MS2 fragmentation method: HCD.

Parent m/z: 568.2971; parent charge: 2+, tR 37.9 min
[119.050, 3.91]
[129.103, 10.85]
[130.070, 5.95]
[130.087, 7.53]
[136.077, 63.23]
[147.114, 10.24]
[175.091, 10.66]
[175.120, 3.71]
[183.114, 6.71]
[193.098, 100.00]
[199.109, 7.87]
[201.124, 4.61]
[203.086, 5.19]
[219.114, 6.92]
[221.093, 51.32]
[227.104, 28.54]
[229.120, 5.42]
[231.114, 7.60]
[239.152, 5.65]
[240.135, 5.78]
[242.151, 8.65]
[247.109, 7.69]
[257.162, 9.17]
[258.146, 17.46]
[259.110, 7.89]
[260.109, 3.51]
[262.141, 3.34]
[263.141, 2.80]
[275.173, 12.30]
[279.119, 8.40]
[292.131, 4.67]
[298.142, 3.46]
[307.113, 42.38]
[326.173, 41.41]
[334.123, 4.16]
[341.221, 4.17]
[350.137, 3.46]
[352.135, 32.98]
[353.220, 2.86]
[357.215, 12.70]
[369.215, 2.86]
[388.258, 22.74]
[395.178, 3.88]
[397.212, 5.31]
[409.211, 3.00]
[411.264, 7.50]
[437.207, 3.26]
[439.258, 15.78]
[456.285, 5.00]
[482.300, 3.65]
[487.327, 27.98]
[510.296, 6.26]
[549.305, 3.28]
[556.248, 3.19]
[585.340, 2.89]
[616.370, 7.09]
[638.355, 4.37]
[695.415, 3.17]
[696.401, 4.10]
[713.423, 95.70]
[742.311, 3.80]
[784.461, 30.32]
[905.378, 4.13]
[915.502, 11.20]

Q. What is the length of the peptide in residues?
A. 10 residues.

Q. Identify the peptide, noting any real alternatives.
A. GYMAPEVLQK (near certain, 99%)

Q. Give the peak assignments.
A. a2 at 193.098, y6 at 713.423, Imm-Y at 136.077, b2 at 221.093, internal PEV at 326.173, b3 at 352.135, y7 at 784.461, internal PE at 227.104, y4 at 487.327, y3 at 388.258, y2-NH3 at 258.146, internal PEVL at 439.258, y6^2+ at 357.215, y2 at 275.173, y8 at 915.502, y1-H2O at 129.103, internal MA-CO at 175.091, y1 at 147.114, y2-H2O at 257.162, internal LQ at 242.151, internal PE-CO at 199.109, y1-NH3 at 130.087, y5 at 616.370, internal EV at 229.120, internal APEV at 397.212, internal MA at 203.086, internal EV-CO at 201.124, internal VLQ at 341.221, b3-H2O at 334.123, y6-NH3 at 696.401, internal APE at 298.142, y6-H2O at 695.415

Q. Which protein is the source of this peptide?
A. Beta-adrenergic receptor kinase 1 (GRK2, P25098), residues 355 to 364 (other genes whose proteins hold it: 1).

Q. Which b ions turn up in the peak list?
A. b2 and b3.

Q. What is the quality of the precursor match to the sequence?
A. The expected m/z is 568.2944, making the error +4.7 ppm.